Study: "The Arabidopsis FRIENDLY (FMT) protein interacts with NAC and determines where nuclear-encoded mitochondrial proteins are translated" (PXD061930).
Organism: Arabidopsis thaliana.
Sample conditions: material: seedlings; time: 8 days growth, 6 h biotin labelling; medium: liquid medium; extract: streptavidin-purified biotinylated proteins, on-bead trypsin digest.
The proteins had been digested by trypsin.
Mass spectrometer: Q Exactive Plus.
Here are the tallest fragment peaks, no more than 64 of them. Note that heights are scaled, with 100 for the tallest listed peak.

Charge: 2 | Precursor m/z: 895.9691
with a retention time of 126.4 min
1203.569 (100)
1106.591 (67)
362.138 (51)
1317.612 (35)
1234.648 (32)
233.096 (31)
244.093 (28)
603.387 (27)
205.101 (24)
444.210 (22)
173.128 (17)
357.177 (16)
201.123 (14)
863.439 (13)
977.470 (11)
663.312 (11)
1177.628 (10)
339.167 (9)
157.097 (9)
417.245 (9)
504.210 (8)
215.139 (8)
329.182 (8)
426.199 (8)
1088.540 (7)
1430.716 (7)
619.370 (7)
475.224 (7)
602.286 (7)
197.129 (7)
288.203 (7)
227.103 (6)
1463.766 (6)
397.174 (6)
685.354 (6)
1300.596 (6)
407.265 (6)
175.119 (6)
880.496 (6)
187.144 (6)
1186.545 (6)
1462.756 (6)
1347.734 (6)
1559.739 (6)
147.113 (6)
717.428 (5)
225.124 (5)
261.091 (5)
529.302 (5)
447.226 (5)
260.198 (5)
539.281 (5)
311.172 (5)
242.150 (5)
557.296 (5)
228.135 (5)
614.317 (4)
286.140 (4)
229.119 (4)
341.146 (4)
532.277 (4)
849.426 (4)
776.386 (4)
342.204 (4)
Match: SLQDLGAPEYNPVFLK (prob. 99%)
PTMs: none | Molecular formula: C83H127N19O25 | Calculated monoisotopic mass: 1789.9251 Da | Mass error: -0.8 ppm | Matched intensity: 40% | Neutral mass: 1789.924 Da
Matched peaks: {"y1+": 147.113, "a2+": 173.128, "b2+": 201.123, "internal LGA": 242.150, "y2+": 260.198, "internal DLG": 286.140, "b3-H2O+": 311.172, "b3+": 329.182, "internal LQD": 357.177, "y3+": 407.265, "b4-H2O+": 426.199, "b4+": 444.210, "internal PEYN": 504.210, "a5+": 529.302, "b5-H2O+": 539.281, "b5+": 557.296, "y5+": 603.387, "b6+": 614.317, "b7+": 685.354, "y6+": 717.428, "y7+": 880.496, "y9+": 1106.591, "y10+": 1177.628, "y11+": 1234.648, "y12+": 1347.734, "y13+": 1462.756, "y13+ 13C": 1463.766}
Looks chimeric with: TMEINPENSIMDELR (2+), giving y1+ 175.119, b2+ 233.096, y2+ 288.203, b3+ 362.138, y3+ 417.245, b4+ 475.224, y4+ 532.277, y5+ 663.312, y8+ 977.470, y10+ 1203.569, y11+ 1317.612, y13+ 1559.739